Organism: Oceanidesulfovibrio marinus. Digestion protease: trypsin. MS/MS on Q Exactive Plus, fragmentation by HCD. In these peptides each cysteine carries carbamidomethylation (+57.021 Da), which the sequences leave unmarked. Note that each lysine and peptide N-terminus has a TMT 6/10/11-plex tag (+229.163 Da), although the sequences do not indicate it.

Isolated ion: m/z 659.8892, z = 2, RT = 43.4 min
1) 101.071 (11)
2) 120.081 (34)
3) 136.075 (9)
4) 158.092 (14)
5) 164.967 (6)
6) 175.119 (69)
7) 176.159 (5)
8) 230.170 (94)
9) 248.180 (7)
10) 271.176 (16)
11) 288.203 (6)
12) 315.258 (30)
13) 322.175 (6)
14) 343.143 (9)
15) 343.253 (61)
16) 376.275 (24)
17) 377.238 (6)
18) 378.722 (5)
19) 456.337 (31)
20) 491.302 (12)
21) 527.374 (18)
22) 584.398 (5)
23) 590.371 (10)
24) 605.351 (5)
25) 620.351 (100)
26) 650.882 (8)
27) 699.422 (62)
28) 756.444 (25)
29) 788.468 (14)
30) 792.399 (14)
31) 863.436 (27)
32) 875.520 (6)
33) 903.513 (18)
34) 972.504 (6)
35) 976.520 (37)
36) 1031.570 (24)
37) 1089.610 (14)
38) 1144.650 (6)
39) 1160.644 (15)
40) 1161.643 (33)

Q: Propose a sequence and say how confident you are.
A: LLAGDGFQIR
Confidence in the match: 99%

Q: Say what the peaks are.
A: 175.119 y1+, 288.203 y2+, 620.351 y5+, 792.399 y7+, 863.436 y8+, 976.520 y9+, 343.253 b1+, 456.337 b2+, 527.374 b3+, 584.398 b4+, 699.422 b5+, 756.444 b6+, 903.513 b7+, 1031.570 b8+, 1144.650 b9+, 158.092 y1-NH3+, 271.176 y2-NH3+, 315.258 a1+, 875.520 a7+, 650.882 precursor-H2O++, 101.071 Imm-Q, 120.081 Imm-F, 230.170 intact tag

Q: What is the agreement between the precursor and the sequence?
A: Using the theoretical m/z of 659.8877, one obtains an error of +2.3 ppm.

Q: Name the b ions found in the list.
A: b1, b2, b3, b4, b5, b6, b7, b8 and b9.